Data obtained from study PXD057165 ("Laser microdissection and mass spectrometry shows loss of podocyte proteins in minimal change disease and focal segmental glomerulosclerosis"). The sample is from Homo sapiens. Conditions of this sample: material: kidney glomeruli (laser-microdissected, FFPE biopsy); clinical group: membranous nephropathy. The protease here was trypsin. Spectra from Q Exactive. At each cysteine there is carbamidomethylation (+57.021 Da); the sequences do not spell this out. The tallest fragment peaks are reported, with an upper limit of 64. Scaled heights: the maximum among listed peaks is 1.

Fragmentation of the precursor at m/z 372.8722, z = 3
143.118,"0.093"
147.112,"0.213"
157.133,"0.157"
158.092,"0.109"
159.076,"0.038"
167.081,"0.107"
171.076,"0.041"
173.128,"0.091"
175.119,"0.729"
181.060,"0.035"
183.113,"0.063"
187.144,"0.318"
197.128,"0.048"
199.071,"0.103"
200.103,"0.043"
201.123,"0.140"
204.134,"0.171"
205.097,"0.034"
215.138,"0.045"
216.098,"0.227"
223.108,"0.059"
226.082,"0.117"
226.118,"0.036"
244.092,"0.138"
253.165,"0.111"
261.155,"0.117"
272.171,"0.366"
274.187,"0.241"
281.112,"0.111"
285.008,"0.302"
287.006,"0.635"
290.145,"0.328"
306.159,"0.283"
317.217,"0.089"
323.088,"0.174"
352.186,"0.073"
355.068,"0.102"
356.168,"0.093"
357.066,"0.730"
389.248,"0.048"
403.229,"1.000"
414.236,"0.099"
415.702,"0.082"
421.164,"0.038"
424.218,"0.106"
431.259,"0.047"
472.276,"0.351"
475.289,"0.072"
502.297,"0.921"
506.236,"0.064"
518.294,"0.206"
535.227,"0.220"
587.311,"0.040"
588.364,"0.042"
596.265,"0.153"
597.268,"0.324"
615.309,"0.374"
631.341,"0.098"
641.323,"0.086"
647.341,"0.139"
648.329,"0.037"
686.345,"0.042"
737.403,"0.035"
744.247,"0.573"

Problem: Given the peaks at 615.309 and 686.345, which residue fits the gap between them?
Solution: The separation is 71.036, consistent with alanine (A) at residue mass 71.037.

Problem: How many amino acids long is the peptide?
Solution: The peptide is 10 residues long.

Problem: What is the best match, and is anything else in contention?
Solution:
- LRETDANLGK | near certain, 99%

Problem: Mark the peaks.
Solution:
y5	502.297
b5	615.309
y1	147.112
y2	204.134
b2-NH3	253.165
y4-NH3	414.236
y3	317.217
y8-NH3 2+	415.702
y4	431.259
b6	686.345
a5	587.311

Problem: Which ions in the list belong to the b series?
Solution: b5 and b6.

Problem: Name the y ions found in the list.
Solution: y1, y2, y3, y4 and y5.

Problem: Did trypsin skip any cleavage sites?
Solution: 1 left uncut: after R2.

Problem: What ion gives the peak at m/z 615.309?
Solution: The peak at m/z 615.309 is the ion b5, which here means the first 5 residues (LRETD), charge 1+.